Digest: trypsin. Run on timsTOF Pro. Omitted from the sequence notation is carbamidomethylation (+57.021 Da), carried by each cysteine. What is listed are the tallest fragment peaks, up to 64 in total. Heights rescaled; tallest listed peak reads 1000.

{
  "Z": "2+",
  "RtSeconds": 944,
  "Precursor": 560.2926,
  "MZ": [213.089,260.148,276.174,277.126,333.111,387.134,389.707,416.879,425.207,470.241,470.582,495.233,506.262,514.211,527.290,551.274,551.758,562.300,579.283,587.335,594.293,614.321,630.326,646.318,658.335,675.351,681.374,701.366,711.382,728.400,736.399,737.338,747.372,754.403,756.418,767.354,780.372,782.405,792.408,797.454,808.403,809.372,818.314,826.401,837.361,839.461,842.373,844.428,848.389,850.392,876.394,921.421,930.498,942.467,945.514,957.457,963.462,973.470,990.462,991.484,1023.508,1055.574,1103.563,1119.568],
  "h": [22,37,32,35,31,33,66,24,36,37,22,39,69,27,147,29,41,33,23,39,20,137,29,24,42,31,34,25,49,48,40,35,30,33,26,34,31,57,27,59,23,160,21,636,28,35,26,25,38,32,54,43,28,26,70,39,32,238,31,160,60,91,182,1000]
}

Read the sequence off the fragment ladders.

For precursor m/z 560.2926 and charge 2+: neutral mass 1118.571 Da.

y series from the C-terminal end, starting value H2O + H+ (19.018):
y? 506.262: +487.244 = an unassigned stretch
y? 850.392: +344.130 = an unassigned stretch
y? 963.462: +113.070 = L/I
Last y -> MH+ (whole peptide): 156.12 = R

b series, N-terminal residue first, counted from a proton (1.007):
b? 527.290: +526.283 = an unassigned stretch
b? 614.321: +87.031 = S
b? 711.382: +97.061 = P
b? 826.401: +115.019 = D
b? 973.470: +147.069 = F
Spacing between the final b ion and MH+ minus water: 128.10 = K

Across the two ladders, b 527.290 to the complement of y 850.392: 257.10 = possibly A + W, or C(+57.02) + P, or E + Q (order not shown)

Putting the steps together: RL{257.10}SPDFK. This is not a full sequence. L = Leu or Ile.

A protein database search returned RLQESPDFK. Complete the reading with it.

257.10 = QE (calculated 257.101)
The peptide's calculated mass is 1118.572 Da.

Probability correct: 0.99
Assignments:
ion	m/z
y4	506.262
b4	527.290
b5	614.321
b6	711.382
b7-H2O	808.403
b7-NH3	809.372
b7	826.401
y7	850.392
y8	963.462
b8	973.470
prec	1119.568